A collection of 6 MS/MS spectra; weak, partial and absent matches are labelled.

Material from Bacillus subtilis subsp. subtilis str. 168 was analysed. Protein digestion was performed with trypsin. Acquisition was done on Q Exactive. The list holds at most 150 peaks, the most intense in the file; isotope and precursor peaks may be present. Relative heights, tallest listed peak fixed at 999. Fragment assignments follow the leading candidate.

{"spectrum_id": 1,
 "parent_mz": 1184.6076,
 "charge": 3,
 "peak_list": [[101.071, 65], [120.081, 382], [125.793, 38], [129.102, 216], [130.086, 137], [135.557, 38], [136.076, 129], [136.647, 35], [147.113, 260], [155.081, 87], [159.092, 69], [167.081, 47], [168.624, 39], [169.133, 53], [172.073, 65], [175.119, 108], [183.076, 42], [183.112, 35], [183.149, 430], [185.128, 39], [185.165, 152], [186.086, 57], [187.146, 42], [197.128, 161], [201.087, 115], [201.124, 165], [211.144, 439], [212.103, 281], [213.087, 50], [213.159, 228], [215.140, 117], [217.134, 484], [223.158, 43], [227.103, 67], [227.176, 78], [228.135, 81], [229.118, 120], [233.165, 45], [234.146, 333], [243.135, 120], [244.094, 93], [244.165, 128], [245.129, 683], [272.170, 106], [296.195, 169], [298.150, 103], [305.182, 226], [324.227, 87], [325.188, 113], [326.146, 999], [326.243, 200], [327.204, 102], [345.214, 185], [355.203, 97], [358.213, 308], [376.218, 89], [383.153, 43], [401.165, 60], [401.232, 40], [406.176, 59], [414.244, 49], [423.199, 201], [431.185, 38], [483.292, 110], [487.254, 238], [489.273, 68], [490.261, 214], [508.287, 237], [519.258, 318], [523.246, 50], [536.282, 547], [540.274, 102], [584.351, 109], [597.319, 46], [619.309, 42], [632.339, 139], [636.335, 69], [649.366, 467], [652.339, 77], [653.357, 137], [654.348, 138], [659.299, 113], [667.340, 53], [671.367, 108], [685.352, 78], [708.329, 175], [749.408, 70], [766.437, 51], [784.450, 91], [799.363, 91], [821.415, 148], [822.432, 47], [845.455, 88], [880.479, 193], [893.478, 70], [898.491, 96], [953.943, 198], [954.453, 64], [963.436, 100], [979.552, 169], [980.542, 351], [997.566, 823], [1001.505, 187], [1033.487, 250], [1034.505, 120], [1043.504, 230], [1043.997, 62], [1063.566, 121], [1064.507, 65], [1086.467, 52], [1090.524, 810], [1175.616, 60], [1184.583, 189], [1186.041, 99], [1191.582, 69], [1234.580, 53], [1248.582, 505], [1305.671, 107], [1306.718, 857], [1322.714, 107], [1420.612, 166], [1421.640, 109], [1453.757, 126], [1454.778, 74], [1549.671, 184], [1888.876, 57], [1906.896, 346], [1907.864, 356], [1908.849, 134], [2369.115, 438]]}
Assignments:
ion	m/z
y1 +K	147.11
y2 +S	234.15
y3 +A	305.18
y4 +A	376.22
y5 +N	490.26
y6 +W[Dioxidation]	708.33
y7 +I	821.42
y9 +PD	1033.49
y10 +G	1090.52
y11 +T	1191.58
y12 +G	1248.58
y14 +GD	1420.61
y15 +E	1549.67
y18 +PFI	1906.90
y18^2+	953.94
b2 +IT	215.14
b4 +VS	401.23
b7 +NGV	671.37
b8 +L	784.45
b9 +N	898.49
b10 +V	997.57
b13 +PNN	1322.71
y1-H2O	129.10
y1-NH3	130.09
y4-H2O	358.21
y18-H2O	1888.88
b2-H2O	197.13
b3-H2O	296.20
b7-H2O	653.36
b7-NH3	654.35
b8-H2O	766.44
b9-H2O	880.48
b10-H2O	979.55
b10-NH3	980.54
b13-NH3	1305.67
a2	187.15
internal PII	324.23
internal NPI	325.19
internal PNN	326.15
internal VLN	327.20
internal PNNP	423.20
internal PFIE	487.25
internal PNNPI	536.28
internal PNNPII	649.37
internal PFIEGD	659.30
imm F	120.08
imm W	159.09
y18^2+ 13C	954.45
Peptide call: ITVSNGVLNVPNNPIIPFIEGDGTGPDIW[Dioxidation]NAASK
Est. probability: 90%
Modifications: dioxidation on W29
Calculated monoisotopic mass: 3550.7944 Da

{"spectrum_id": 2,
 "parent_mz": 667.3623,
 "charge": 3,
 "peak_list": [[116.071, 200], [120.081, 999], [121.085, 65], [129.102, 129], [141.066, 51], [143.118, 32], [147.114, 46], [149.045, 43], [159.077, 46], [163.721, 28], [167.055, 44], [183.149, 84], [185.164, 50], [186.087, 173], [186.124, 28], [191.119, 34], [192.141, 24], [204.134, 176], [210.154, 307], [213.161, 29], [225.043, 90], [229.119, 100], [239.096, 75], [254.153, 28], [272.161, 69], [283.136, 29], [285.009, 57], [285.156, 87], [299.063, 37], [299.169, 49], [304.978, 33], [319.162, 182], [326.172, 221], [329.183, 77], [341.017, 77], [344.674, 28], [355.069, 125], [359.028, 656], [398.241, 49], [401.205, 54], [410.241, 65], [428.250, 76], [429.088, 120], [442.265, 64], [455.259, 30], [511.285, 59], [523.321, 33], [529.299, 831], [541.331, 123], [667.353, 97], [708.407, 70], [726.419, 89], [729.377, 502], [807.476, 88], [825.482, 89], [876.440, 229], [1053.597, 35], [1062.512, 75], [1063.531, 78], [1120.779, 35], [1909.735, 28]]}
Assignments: none
Peptide call: no confident match

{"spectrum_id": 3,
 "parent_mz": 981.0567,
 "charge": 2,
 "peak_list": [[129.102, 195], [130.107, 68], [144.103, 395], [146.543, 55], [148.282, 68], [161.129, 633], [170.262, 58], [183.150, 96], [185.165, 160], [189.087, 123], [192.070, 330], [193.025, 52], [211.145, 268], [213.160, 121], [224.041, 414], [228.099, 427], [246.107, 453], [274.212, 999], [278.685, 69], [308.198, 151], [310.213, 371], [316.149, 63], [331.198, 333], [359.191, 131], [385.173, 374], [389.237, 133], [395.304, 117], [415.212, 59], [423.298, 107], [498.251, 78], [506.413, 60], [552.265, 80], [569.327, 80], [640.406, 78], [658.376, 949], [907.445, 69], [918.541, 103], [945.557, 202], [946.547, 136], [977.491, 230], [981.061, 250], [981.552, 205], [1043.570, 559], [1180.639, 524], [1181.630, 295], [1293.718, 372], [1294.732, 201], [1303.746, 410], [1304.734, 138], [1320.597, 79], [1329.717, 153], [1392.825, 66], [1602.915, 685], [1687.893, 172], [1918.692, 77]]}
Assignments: none
Peptide call: no confident match

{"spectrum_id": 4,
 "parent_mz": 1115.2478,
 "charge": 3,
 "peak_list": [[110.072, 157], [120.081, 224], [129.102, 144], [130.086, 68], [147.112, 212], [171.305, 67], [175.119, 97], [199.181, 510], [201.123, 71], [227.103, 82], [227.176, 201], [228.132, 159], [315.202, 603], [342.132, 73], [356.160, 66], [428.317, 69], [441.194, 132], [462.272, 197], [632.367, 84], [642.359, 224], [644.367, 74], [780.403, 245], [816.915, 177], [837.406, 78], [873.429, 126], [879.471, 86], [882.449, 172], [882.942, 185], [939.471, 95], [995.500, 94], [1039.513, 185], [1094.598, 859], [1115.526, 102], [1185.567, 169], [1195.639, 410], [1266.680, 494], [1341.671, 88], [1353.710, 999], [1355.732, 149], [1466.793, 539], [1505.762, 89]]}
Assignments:
ion	m/z
y1 +K	147.11
y3 +PA	315.20
y4 +F	462.27
y6 +AV	632.37
y10	1094.60
y11 +T	1195.64
y12 +A	1266.68
y13 +S	1353.71
y14 +L	1466.79
b2 +II	227.18
b7	837.41
b14^2+	816.92
b17^2+ +MLL	995.50
y1-H2O	129.10
y1-NH3	130.09
y2-NH3	201.12
b15-H2O^2+	873.43
b27-H2O^2+	1505.76
a2	199.18
internal PE	227.10
internal VQ	228.13
internal PED	342.13
internal PEDV	441.19
imm H	110.07
imm F	120.08
Peptide call: IIEENHTKPEDVVQMLLSATPDLHAVFPAK as its M+1 isotope
Est. probability: 55%
Alternative assignments: IIEENHTKPEDVVQ[Deamidated]MLLSATPDLHAVFPAK (10%); IIEEN[Deamidated]HTKPEDVVQMLLSATPDLHAVFPAK (5%)

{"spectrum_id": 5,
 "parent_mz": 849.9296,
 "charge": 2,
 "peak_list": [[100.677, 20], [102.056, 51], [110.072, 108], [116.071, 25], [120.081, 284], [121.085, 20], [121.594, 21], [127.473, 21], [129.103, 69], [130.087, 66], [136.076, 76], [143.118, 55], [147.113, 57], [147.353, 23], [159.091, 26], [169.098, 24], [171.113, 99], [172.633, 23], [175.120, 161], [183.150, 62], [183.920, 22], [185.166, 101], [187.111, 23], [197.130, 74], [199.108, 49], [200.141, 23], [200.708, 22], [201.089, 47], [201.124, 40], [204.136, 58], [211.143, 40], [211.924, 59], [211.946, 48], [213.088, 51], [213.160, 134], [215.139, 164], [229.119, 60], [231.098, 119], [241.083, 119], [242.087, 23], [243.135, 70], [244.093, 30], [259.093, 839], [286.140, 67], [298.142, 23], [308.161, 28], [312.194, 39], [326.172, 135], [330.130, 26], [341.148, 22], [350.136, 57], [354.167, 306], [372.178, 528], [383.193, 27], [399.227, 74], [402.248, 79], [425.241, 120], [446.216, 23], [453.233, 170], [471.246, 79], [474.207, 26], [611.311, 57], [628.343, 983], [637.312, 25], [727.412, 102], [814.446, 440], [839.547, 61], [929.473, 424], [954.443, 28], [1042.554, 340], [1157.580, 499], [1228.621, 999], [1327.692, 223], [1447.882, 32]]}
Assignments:
ion	m/z
y1 +R	175.12
y3 +NI	402.25
y5 +PE	628.34
y6 +V	727.41
y7 +S	814.45
y8 +D	929.47
y9 +L	1042.55
y10 +D	1157.58
y11 +A	1228.62
y12 +V	1327.69
b2 +EE	259.09
b3 +L	372.18
b4 +V	471.25
y5-NH3	611.31
b2-H2O	241.08
b3-H2O	354.17
b4-H2O	453.23
b9-H2O	954.44
a1	102.06
a2	231.10
internal VA-CO	143.12
internal VA	171.11
internal LV-CO	185.17
internal VP	197.13
internal DL-CO	201.12
internal LV	213.16
internal EL-CO	215.14
internal DL	229.12
internal EL	243.14
internal EN	244.09
internal VAD	286.14
internal VPE-H2O	308.16
internal VPE	326.17
internal PEN	341.15
internal LVAD	399.23
b2-H2O 13C	242.09
Peptide call: EELVADLDSVPENIR
Est. probability: 99%
Modifications: none
Calculated monoisotopic mass: 1697.8472 Da
Specificity: one end was not made by the enzyme

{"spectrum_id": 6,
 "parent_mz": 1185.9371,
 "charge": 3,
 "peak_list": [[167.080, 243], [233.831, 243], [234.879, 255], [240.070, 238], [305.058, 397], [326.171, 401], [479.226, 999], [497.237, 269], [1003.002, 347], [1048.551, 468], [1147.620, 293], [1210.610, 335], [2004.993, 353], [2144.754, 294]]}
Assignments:
ion	m/z
y9	1048.55
Peptide call: IGM[Oxidation]VPLSKTN[Deamidated]GIKAFQDSLSMNASQLIVFEGDK
Est. probability: 25%
Alternative assignments: IGM[Oxidation]VPLSKTNGIKAFQDSLSMN[Deamidated]ASQLIVFEGDK (5%)